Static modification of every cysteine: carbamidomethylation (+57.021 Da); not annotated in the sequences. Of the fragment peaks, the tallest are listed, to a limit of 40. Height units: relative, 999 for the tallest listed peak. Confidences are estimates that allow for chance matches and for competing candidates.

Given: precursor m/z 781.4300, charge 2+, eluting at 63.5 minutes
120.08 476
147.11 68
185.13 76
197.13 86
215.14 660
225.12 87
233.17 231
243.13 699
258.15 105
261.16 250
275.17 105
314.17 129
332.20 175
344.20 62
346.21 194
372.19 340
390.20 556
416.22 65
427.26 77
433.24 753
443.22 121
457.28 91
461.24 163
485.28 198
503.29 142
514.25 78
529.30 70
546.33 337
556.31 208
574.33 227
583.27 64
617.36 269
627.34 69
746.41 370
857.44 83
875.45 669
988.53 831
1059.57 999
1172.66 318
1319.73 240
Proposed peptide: EIFLALEEAISAQK
Certainty: 99%
Modified residues: none; Precursor mass error: +3.5 ppm; Share of listed intensity explained: 94%; Protein's organism: Homo sapiens; Neutral mass: 1560.845 Da; Stretches of unproven order: E1-I2
Fragment assignments:
  120.08 F immonium
  147.11 y1
  185.13 LA internal
  215.14 a2
  225.12 b2-H2O
  233.17 IF-CO internal
  243.13 b2
  258.15 y2-NH3
  261.16 IF internal
  275.17 y2
  314.17 ALE internal
  332.20 FLA internal
  346.21 y3
  372.19 b3-H2O
  390.20 b3
  416.22 y4-NH3
  427.26 LALE internal
  433.24 y4
  443.22 ALEE internal
  485.28 b4-H2O
  503.29 b4
  529.30 y5-NH3
  546.33 y5
  556.31 b5-H2O
  574.33 b5
  617.36 y6
  746.41 y7
  857.44 y8-H2O
  875.45 y8
  988.53 y9
  1059.57 y10
  1172.66 y11
  1319.73 y12

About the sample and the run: Sample species: Homo sapiens. Fragmentation | HCD.